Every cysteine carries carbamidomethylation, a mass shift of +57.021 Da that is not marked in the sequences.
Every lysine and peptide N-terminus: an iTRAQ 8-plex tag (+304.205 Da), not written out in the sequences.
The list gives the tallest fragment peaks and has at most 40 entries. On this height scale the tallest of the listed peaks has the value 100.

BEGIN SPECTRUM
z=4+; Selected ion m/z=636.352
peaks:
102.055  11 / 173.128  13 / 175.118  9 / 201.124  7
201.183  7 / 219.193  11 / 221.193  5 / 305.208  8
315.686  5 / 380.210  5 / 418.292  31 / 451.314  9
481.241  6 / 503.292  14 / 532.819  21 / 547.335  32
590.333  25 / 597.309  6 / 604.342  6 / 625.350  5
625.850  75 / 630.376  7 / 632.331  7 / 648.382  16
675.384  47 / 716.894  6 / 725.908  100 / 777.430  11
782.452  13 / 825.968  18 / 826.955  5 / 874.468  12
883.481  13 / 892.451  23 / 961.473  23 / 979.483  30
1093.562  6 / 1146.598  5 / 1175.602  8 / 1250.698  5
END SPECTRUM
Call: LETEDSLTVADKESQIR
Assignment confidence: 99%
Chemical formula: C94[13C]14H184N28[15N]2O39
Bonds covered: 14 of 16
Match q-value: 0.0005
Source protein: Uncharacterized protein (PTTT1_LOCUS34870, A0A8J9SRC8)
Residues: 28-44
Species: Phaeodactylum tricornutum
Measured neutral mass: 2541.379 Da
Residues whose order the peaks leave open: S14-I16
Annotation:
* 175.118 = y1
* 503.292 = y4
* 632.331 = y5
* 532.819 = y6^2
* 590.333 = y7^2
* 1250.698 = y8
* 625.850 = y8^2
* 675.384 = y9^2
* 725.908 = y10^2
* 782.452 = y11^2
* 825.968 = y12^2
* 883.481 = y13^2
* 418.292 = b1
* 547.335 = b2
* 648.382 = b3
* 777.430 = b4
* 892.451 = b5
* 979.483 = b6
* 716.894 = y10-18^2
* 874.468 = y13-18^2
* 630.376 = b3-18
* 961.473 = b6-18
* 1175.602 = b8-18
* 173.128 = SL-28 internal
* 201.124 = SL internal
* 102.055 = Imm-E

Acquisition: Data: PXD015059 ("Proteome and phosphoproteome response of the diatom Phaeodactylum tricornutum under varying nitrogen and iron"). organism=Phaeodactylum tricornutum. The sample: material: cells. Digestion protease: trypsin. Acquisition instrument: LTQ Orbitrap Velos.